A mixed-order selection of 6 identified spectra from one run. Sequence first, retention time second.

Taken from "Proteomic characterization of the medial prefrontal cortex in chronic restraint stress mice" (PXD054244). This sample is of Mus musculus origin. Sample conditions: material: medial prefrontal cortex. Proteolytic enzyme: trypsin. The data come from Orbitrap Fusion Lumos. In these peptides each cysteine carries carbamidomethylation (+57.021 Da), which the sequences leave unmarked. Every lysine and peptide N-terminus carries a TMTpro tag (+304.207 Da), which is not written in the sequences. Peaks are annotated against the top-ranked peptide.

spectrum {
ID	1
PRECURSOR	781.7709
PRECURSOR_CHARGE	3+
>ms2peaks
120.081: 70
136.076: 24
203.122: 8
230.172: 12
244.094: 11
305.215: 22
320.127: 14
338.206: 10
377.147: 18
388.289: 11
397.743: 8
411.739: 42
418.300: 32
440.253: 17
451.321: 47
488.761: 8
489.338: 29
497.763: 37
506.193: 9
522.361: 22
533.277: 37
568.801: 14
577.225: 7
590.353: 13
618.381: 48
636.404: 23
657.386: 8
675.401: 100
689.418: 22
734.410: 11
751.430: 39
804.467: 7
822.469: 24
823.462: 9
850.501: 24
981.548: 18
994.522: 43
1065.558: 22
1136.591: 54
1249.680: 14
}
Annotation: 451.32: y1 +K | 522.36: y2 +A | 636.40: y3 +N | 751.43: y4 +D | 850.50: y5 +V | 981.55: y6 +M | 418.30: b1 +I | 489.34: b2 +A | 618.38: b3 +E | 675.40: b4 +G | 822.47: b5 +F | 994.52: b7 +GD | 1065.56: b8 +A | 1136.59: b9 +A | 1249.68: b10 +L | 734.41: y4-NH3 | 657.39: b4-H2O | 804.47: b5-H2O | 244.09: GDA internal | 320.13: FGD internal | 377.15: GFGD internal | 120.08: imm(F) | 305.22: cleaved tag
Interpretation: IAEGFGDAALIMVDNAK
Confidence in the match: 99%
Other contenders: n/a
Eluted at 57.9 min

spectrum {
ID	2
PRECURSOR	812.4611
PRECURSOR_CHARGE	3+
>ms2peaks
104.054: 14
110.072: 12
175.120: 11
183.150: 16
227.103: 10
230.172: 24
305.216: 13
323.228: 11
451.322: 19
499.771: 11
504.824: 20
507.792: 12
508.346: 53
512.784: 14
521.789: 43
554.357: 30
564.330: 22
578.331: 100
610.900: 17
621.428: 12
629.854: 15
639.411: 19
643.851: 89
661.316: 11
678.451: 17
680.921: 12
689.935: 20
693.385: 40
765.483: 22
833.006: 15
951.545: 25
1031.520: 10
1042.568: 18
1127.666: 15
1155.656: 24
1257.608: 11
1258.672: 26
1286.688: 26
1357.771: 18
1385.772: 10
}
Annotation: 451.32: y1 +K | 508.35: y2 +G | 621.43: y3 +L | 678.45: y4 +G | 765.48: y5 +S | 951.55: y7 +GE | 1042.57: b6 | 521.79: b6^2 | 1155.66: b7 +L | 578.33: b7^2 | 1286.69: b8 +M | 643.85: b8^2 | 1385.77: b9 +V | 693.39: b9^2 | 512.78: b6-H2O^2 | 1127.67: a7 | 1357.77: a9 | 104.05: imm(M) | 305.22: cleaved tag
Interpretation: RGFEFTLMVVGESGLGK
Confidence in the match: 99%
Other contenders: n/a
Eluted at 53.6 min

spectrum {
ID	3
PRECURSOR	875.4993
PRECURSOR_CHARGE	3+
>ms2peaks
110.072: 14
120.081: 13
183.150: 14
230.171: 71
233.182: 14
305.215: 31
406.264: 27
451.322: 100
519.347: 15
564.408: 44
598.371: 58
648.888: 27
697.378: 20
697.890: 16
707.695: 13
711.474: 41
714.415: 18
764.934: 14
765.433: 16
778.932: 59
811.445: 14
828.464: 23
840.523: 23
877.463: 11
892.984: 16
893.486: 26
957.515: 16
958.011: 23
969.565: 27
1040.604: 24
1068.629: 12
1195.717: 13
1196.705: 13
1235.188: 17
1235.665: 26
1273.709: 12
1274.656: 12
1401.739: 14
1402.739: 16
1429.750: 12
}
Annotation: 451.32: y1 +K | 564.41: y2 +L | 711.47: y3 +F | 840.52: y4 +E | 969.57: y5 +E | 1068.63: y6 +V | 1429.75: y9 +TME | 406.26: b1 +T | 519.35: b2 +L | 1195.72: b5 +KED | 598.37: b5^2 | 648.89: b6^2 +T | 714.42: b7^2 +M | 778.93: b8^2 +E | 828.46: b9^2 +V | 892.98: b10^2 +E | 957.52: b11^2 +E | 120.08: imm(F) | 305.22: cleaved tag | 893.49: b10^2 M+1 | 958.01: b11^2 M+1
Interpretation: TLKEDTMEVEEFLK
Confidence in the match: 99%
Other contenders: n/a
Eluted at 55.7 min

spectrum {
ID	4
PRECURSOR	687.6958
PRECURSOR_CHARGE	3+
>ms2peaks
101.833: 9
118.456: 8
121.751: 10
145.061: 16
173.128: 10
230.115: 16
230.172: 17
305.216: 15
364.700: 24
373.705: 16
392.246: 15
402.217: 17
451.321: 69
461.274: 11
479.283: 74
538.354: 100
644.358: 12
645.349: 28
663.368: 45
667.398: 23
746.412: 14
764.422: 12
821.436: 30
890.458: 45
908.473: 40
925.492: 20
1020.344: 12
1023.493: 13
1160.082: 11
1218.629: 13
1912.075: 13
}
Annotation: 451.32: y1 +K | 538.35: y2 +S | 667.40: y3 +E | 925.49: y6 +SGN | 392.25: b1 +S | 479.28: b2 +S | 663.37: b4 +PS | 764.42: b5 +T | 821.44: b6 +G | 908.47: b7 +S | 1023.49: y7-NH3 | 461.27: b2-H2O | 645.35: b4-H2O | 746.41: b5-H2O | 890.46: b7-H2O | 145.06: GS internal | 305.22: cleaved tag
Interpretation: SSPSTGSLDSGNESK
Confidence in the match: 99%
Other contenders: n/a
Eluted at 24.4 min

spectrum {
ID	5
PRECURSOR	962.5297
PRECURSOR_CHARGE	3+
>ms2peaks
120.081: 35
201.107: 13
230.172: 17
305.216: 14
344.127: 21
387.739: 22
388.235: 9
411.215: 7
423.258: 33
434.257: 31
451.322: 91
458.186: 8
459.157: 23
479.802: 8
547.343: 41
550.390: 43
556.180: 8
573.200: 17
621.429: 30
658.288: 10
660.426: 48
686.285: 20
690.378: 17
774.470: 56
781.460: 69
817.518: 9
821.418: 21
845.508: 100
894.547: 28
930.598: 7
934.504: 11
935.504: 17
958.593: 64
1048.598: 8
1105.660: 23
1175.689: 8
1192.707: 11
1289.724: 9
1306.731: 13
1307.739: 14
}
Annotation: 451.32: y1 +K | 550.39: y2 +V | 621.43: y3 +A | 781.46: y4 +C | 894.55: y5 +I | 434.26: b1 +E | 547.34: b2 +L | 660.43: b3 +L | 774.47: b4 +N | 845.51: b5 +A | 958.59: b6 +L | 1105.66: b7 +F | 1306.73: b9 +SN | 817.52: a5 | 930.60: a6 | 344.13: PMD internal | 458.19: DDNL internal | 459.16: PMDD internal | 573.20: PMDDN internal | 686.29: PMDDNL internal | 120.08: imm(F) | 305.22: cleaved tag | 1307.74: b9 M+1
Interpretation: ELLNALFSNPMDDNLICAVK
Confidence in the match: 90%
Other contenders: n/a
Eluted at 59.9 min

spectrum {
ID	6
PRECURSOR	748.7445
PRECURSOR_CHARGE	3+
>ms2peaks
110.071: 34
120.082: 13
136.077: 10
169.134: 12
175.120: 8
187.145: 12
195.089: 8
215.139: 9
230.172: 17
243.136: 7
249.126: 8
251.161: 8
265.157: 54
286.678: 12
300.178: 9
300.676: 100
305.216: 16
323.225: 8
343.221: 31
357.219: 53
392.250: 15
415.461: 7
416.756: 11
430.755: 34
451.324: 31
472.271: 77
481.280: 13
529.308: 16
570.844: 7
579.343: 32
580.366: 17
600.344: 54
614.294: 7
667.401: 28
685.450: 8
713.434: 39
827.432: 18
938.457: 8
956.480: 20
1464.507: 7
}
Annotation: 451.32: y1 +K | 580.37: y2 +E | 667.40: y3 +S | 827.43: y4 +C | 956.48: y5 +E | 392.25: b1 +S | 529.31: b2 +H | 265.16: b2^2 | 600.34: b3 +A | 300.68: b3^2 | 713.43: b4 +I | 357.22: b4^2 | 430.76: b5^2 +F | 481.28: b6^2 +T | 938.46: y5-H2O | 472.27: b6-H2O^2 | 579.34: b8-H2O^2 | 187.15: TI-CO internal | 215.14: TI internal | 243.14: IE internal | 249.13: FT internal | 110.07: imm(H) | 120.08: imm(F) | 305.22: cleaved tag
Interpretation: SHAIFTITIECSEK
Confidence in the match: 99%
Other contenders: n/a
Eluted at 40.9 min